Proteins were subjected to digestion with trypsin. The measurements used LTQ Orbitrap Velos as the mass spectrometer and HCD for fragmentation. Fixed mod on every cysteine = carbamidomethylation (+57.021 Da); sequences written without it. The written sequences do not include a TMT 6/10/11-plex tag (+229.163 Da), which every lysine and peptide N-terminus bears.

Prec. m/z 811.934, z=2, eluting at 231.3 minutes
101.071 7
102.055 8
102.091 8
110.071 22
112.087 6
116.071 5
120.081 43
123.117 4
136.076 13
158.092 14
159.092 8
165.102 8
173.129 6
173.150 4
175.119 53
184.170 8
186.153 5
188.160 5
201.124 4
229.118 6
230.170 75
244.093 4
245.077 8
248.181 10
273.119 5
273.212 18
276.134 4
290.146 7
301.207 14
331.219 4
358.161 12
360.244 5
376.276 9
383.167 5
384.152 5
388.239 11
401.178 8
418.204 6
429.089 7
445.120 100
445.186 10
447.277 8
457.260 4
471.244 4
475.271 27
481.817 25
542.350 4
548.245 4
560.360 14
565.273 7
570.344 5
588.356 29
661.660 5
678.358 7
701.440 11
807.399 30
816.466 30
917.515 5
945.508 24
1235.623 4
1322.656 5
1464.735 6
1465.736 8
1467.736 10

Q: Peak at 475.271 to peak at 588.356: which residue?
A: The spacing comes out at 113.085. That corresponds to leucine or isoleucine (L/I), residue mass 113.084.

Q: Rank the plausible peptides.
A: ASSIIDELFQDR (99%)

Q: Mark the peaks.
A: 230.170 is cleaved tag, 175.119 is y1, 120.081 is Imm-F, 816.466 is b6, 807.399 is y6, 588.356 is b4, 475.271 is b3, 945.508 is b7, 273.212 is a1, 301.207 is b1, 560.360 is a4, 158.092 is y1-NH3, 358.161 is int(IDE), 388.239 is b2, 701.440 is b5, 102.055 is Imm-E, 401.178 is y3-NH3, 447.277 is a3, 245.077 is int(DE), 565.273 is y4, 290.146 is y2, 101.071 is Imm-Q, 678.358 is y5, 418.204 is y3, 112.087 is Imm-R-NH3, 229.118 is int(ID), 173.129 is int(SI-CO), 273.119 is y2-NH3, 360.244 is a2, 917.515 is a7, 1322.656 is y11, 570.344 is b4-H2O, 548.245 is y4-NH3, 471.244 is int(IIDE), 1235.623 is y10, 201.124 is int(SI), 457.260 is b3-H2O, 276.134 is int(FQ), 244.093 is int(QD)

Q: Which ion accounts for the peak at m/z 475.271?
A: That's b3 at m/z 475.271, in other words the first 3 residues (ASS), charge 1+.

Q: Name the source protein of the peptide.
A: Clusterin (CLU, P10909), residues 183 to 194.